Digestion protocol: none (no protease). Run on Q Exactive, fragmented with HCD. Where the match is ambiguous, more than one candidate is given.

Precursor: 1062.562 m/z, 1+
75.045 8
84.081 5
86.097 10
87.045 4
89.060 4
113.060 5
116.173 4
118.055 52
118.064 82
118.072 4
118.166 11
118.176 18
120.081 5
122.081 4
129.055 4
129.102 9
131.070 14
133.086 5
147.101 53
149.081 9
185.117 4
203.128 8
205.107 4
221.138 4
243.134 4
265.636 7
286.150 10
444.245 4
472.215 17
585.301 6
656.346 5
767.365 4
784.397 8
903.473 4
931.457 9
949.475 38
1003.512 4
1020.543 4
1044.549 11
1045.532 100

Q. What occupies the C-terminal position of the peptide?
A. L/I, leucine or isoleucine.

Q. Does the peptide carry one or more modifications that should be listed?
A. None to report.

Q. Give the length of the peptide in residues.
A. Peptide length = 9 residues.

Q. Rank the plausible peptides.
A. REGEIAQFL
Assignment confidence: very high, 99%
Could also be: none

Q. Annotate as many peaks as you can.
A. 286.150 b2, 472.215 b4, 585.301 b5, 656.346 b6, 784.397 b7, 931.457 b8, 767.365 b7-NH3, 903.473 a8, 1044.549 precursor-H2O, 1045.532 precursor-NH3, 86.097 L/I immonium, 120.081 F immonium

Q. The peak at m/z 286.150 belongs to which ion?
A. m/z 286.150 is due to b2, that is, the first 2 residues (RE), charge 1+.

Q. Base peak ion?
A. Peak at m/z 1045.532, assigned precursor-NH3: the whole peptide after loss of ammonia.

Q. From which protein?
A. AH receptor-interacting protein (AIP, O00170), residues 81 to 89.